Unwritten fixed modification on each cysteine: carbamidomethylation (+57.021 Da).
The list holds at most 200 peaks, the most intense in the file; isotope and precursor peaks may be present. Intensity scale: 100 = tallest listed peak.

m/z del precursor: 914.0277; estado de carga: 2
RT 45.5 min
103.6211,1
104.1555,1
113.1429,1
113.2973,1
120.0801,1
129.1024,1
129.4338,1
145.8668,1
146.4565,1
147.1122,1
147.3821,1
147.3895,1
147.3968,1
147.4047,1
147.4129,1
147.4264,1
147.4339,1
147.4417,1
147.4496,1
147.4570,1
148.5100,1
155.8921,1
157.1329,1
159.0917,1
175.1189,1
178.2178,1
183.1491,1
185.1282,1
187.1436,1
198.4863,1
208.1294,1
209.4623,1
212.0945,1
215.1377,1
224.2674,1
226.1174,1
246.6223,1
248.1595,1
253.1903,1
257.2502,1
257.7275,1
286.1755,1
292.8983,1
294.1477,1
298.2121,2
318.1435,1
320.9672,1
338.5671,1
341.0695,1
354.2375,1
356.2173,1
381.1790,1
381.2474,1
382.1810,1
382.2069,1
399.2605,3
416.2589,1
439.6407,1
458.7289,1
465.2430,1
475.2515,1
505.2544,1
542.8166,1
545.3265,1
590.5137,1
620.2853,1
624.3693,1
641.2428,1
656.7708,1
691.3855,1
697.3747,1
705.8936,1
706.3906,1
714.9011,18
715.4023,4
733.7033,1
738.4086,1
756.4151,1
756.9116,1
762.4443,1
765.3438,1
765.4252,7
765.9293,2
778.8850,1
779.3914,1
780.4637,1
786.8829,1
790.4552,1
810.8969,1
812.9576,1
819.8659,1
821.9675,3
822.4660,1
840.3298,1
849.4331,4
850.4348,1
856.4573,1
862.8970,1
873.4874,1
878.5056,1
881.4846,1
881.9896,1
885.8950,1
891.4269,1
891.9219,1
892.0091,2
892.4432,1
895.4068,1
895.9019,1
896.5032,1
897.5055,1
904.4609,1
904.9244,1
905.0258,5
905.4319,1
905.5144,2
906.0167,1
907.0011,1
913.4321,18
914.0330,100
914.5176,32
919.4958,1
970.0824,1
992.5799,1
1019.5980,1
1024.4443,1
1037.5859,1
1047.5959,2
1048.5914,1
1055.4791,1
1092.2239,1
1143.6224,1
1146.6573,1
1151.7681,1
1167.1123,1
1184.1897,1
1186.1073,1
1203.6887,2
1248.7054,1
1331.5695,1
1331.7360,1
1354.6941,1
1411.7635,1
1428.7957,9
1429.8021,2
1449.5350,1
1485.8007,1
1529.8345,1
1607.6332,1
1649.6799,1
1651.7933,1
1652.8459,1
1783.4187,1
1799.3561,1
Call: ALLTPQGVKEVFQLQR
Assignment confidence: firm
Mods: none | Formula: C83H139N23O23 | Calculated monoisotopic mass: 1826.0414 Da | Mass error: -0.3 ppm | Explained intensity: 29%
Fragment matches: 120.08 -> Imm-F, 157.13 -> a2, 175.12 -> y1, 185.13 -> b2, 187.14 -> internal LT-CO, 215.14 -> internal LT, 226.12 -> internal PQ, 298.21 -> b3, 381.25 -> b4-H2O, 382.21 -> internal PQGV, 399.26 -> b4, 416.26 -> y3, 624.37 -> b6, 691.39 -> y5, 705.89 -> y12-H2O^2, 706.39 -> b13^2, 714.90 -> y12^2, 715.40 -> y12^2 13C, 756.42 -> y13-H2O^2, 756.91 -> y13-H2O^2 13C, 762.44 -> b8-H2O, 765.43 -> y13^2, 765.93 -> y13^2 13C, 780.46 -> b8, 790.46 -> y6, 812.96 -> y14-H2O^2, 821.97 -> y14^2, 822.47 -> y14^2 13C, 878.51 -> y15^2, 905.03 -> prec-H2O^2, 905.51 -> prec-NH3^2, 906.02 -> prec-NH3^2 13C, 919.50 -> y7, 1019.60 -> b10-H2O, 1037.59 -> b10, 1047.60 -> y8, 1048.59 -> y8 13C, 1146.66 -> y9, 1203.69 -> y10, 1331.74 -> y11, 1411.76 -> y12-NH3, 1428.80 -> y12, 1429.80 -> y12 13C, 1529.83 -> y13

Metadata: Recorded for this sample: run type: standard. How were the ions fragmented? By HCD. The sample consists of synthetic peptides.